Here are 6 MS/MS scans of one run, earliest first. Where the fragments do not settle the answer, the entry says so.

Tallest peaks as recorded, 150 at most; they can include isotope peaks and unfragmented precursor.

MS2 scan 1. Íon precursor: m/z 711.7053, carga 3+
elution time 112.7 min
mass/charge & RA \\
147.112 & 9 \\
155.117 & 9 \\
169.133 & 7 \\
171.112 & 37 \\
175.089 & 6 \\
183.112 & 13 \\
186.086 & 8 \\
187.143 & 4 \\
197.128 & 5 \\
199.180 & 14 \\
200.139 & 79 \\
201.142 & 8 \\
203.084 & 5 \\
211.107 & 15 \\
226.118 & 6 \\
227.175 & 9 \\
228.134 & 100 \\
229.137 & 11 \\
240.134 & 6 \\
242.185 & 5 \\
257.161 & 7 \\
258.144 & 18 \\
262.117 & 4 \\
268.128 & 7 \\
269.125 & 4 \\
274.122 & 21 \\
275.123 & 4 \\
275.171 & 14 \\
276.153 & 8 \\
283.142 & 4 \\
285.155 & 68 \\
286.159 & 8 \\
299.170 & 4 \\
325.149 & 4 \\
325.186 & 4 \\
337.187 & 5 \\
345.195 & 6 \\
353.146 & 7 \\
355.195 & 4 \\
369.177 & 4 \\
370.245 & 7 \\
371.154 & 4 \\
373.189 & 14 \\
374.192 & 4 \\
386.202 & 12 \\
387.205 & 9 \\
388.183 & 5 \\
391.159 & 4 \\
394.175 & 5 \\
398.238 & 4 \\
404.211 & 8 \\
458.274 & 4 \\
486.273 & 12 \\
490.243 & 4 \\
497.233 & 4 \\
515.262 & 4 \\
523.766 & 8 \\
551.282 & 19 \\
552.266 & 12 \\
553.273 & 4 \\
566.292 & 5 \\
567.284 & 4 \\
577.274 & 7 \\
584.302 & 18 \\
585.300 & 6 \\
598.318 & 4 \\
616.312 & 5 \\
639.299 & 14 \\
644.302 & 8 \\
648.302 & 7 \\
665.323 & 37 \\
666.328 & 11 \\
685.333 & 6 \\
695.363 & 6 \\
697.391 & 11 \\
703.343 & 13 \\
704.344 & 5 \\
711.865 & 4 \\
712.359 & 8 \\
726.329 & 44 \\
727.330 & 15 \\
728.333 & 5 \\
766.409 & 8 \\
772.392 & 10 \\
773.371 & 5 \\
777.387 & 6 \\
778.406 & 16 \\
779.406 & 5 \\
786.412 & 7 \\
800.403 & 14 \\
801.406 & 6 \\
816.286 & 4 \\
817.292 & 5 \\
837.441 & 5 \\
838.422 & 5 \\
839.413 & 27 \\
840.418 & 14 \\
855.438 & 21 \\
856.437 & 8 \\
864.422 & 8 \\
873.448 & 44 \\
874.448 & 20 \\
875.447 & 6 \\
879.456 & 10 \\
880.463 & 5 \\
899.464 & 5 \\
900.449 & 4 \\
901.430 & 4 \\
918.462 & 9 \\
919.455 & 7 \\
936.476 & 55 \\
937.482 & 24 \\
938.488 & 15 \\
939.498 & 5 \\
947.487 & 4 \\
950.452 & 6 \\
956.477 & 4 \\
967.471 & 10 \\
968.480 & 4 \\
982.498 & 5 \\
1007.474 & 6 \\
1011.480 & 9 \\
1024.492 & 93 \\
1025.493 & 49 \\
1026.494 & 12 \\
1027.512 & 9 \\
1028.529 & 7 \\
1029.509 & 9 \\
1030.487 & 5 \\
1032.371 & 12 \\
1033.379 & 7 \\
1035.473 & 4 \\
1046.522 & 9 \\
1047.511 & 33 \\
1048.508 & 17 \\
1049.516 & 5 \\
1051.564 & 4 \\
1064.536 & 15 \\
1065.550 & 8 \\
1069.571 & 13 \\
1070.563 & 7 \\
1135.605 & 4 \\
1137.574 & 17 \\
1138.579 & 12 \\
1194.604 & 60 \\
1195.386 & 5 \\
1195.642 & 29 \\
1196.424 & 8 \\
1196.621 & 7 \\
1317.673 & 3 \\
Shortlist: {"AVCVLKGDSPVQGTINFEQK": "very strong"}
Molecular formula: C93H153N25O30S
Precursor mass error: +0.2 ppm
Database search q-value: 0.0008
Protein's organism: Macaca mulatta
Measured neutral mass: 2132.094 Da
Ions assigned:
m/z 147.112: y1
m/z 171.112: b2
m/z 257.161: y2-H2O
m/z 258.144: y2-NH3
m/z 274.122: b3
m/z 275.123: b3 M+1
m/z 275.171: y2
m/z 285.155: internal VQG
m/z 286.159: internal VQG M+1
m/z 325.186: internal PVQ
m/z 345.195: a4
m/z 373.189: b4
m/z 374.192: b4 M+1
m/z 386.202: y3-H2O
m/z 388.183: internal KGDS
m/z 391.159: internal NFE
m/z 404.211: y3
m/z 486.273: b5
m/z 523.766: y9-H2O^2+
m/z 551.282: y4
m/z 648.302: y5-NH3
m/z 665.323: y5
m/z 666.328: y5 M+1
m/z 778.406: y6
m/z 779.406: y6 M+1
m/z 786.412: b8
m/z 855.438: b9-H2O
m/z 856.437: b9-H2O M+1
m/z 873.448: b9
m/z 874.448: b9 M+1
m/z 875.447: b9 M+2
m/z 879.456: y7
m/z 880.463: y7 M+1
m/z 918.462: y8-H2O
m/z 936.476: y8
m/z 937.482: y8 M+1
m/z 938.488: y8 M+2
m/z 939.498: y8 M+3
m/z 1046.522: y9-H2O
m/z 1047.511: y9-NH3
m/z 1048.508: y9-NH3 M+1
m/z 1049.516: y9-NH3 M+2
m/z 1051.564: b11-H2O
m/z 1064.536: y9
m/z 1069.571: b11

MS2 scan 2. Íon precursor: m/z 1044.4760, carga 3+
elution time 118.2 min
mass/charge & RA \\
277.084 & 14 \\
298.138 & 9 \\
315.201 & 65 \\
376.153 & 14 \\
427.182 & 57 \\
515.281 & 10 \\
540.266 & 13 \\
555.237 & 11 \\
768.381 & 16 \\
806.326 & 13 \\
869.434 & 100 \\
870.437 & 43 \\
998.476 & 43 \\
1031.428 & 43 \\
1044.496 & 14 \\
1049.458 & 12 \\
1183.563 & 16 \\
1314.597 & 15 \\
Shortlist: {"M[+15.9949]EVEETAGSVPAEELVEMNAEPQEAEPAK picked at isotope +1": "strong"}
Molecular formula: C130H208N32O53S2
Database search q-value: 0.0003
Measured neutral mass: 3130.406 Da (M+1 peak)
Ions assigned:
m/z 277.084: b2
m/z 298.138: internal PAE
m/z 315.201: y3
m/z 376.153: b3
m/z 427.182: internal PAEE
m/z 515.281: y5
m/z 540.266: internal PAEEL
m/z 555.237: internal PQEAE
m/z 806.326: b7
m/z 869.434: y8
m/z 870.437: y8 M+1
m/z 998.476: y9
m/z 1031.428: b10-H2O
m/z 1183.563: y11
m/z 1314.597: y12

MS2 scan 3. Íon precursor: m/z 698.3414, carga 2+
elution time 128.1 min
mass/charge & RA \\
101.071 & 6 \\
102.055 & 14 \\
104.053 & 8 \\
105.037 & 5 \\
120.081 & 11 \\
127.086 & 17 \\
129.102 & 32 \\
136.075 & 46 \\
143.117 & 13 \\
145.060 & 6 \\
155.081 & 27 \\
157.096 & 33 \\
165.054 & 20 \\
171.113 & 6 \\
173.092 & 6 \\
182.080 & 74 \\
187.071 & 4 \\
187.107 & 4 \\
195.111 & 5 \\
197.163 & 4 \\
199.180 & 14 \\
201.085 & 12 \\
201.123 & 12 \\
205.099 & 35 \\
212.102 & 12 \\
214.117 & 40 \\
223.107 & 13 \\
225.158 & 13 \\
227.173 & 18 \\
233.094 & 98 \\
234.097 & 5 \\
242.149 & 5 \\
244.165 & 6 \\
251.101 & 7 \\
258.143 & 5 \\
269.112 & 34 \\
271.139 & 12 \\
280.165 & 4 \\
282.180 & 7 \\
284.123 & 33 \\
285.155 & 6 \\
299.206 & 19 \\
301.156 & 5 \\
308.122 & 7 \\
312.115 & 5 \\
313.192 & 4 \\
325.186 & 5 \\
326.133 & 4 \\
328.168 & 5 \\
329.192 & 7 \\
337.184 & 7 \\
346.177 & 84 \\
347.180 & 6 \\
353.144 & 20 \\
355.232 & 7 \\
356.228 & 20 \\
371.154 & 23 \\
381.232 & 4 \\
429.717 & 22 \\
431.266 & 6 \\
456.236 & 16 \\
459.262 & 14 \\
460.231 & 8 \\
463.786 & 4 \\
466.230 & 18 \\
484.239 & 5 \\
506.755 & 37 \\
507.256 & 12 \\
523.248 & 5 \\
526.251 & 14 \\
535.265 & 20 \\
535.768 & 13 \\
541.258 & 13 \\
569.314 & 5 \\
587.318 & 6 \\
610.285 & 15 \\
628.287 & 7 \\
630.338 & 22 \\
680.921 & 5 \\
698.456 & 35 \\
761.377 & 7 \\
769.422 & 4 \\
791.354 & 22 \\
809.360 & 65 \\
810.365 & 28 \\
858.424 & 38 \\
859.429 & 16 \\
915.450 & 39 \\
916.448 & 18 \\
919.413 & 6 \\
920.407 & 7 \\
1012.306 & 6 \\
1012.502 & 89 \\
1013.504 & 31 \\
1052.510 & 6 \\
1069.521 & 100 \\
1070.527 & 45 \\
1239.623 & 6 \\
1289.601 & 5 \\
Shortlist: {"TMLLQPGESLGSY": "very strong"}
Molecular formula: C61H98N14O21S
Precursor mass error: -5.0 ppm
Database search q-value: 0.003
Measured neutral mass: 1394.668 Da
Specificity: one end was not made by the enzyme
Ions assigned:
m/z 101.071: immonium Q
m/z 102.055: immonium E
m/z 104.053: immonium M
m/z 136.075: immonium Y
m/z 182.080: y1
m/z 205.099: a2
m/z 233.094: b2
m/z 234.097: b2 M+1
m/z 251.101: y2-H2O
m/z 258.143: internal SLG
m/z 269.112: y2
m/z 284.123: internal PGE
m/z 308.122: y3-H2O
m/z 326.133: y3
m/z 328.168: b3-H2O
m/z 346.177: b3
m/z 347.180: b3 M+1
m/z 355.232: internal LLQ
m/z 371.154: internal PGES
m/z 431.266: a4
m/z 459.262: b4
m/z 484.239: internal PGESL
m/z 526.251: y5
m/z 541.258: internal PGESLG
m/z 587.318: b5
m/z 791.354: y8-H2O
m/z 809.360: y8
m/z 810.365: y8 M+1
m/z 919.413: y9-H2O

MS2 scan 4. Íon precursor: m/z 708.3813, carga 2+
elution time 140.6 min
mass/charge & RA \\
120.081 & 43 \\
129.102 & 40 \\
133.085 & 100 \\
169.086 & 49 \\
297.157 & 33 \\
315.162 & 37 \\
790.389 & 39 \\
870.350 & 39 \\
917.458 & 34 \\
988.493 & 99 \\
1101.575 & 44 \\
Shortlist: {"NSILAQ[+0.9840]VLDQSAR": "weak", "NSILAQVLDQ[+0.9840]SAR": "very weak"}
Measured neutral mass: 1414.748 Da
Ions assigned under the best match:
m/z 297.157: b3-H2O
m/z 315.162: b3
m/z 917.458: y8
m/z 988.493: y9
m/z 1101.575: y10

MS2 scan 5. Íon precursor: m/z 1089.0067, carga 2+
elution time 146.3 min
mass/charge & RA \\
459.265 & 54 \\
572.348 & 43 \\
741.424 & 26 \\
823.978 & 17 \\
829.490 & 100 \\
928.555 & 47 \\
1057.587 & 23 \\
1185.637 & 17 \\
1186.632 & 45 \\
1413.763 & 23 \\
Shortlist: {"ENEM[+15.9949]DENLEQ[+0.9840]VSGIIGNLR": "strong"}
Molecular formula: C88H145N25O37S
Precursor mass error: +1.6 ppm
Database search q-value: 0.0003
Measured neutral mass: 2175.999 Da
Ions assigned:
m/z 459.265: y4
m/z 572.348: y5
m/z 829.490: y8
m/z 928.555: y9
m/z 1057.587: y10
m/z 1186.632: y11
m/z 1413.763: y13

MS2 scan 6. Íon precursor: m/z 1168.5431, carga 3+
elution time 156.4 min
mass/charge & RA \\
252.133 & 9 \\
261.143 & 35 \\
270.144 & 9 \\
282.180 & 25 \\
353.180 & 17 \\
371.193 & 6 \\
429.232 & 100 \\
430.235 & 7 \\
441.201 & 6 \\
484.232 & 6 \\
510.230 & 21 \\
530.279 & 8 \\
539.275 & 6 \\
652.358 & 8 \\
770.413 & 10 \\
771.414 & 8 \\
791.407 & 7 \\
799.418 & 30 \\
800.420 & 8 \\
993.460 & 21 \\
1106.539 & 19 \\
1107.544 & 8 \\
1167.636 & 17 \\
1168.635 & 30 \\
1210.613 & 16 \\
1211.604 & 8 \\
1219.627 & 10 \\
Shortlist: {"GHDLSPLASDILTNTSGSMDEGDDYLPATTPALE": "strong"}
Molecular formula: C148H231N37O59S
Precursor mass error: +4.0 ppm
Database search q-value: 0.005
Measured neutral mass: 3502.607 Da
Specificity: one end was not made by the enzyme
Ions assigned:
m/z 252.133: internal PAT-H2O
m/z 261.143: y2
m/z 270.144: internal PAT
m/z 282.180: internal PLA
m/z 371.193: internal PATT
m/z 429.232: y4
m/z 430.235: y4 M+1
m/z 510.230: b5
m/z 530.279: y5
m/z 791.407: b8
m/z 799.418: y8
m/z 800.420: y8 M+1
m/z 993.460: b10
m/z 1106.539: b11
m/z 1107.544: b11 M+1
m/z 1219.627: b12

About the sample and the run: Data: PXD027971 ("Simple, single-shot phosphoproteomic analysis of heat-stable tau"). Species listed for the study: Macaca mulatta and Rattus norvegicus. Proteins were subjected to digestion with trypsin. MS/MS acquired on Q Exactive.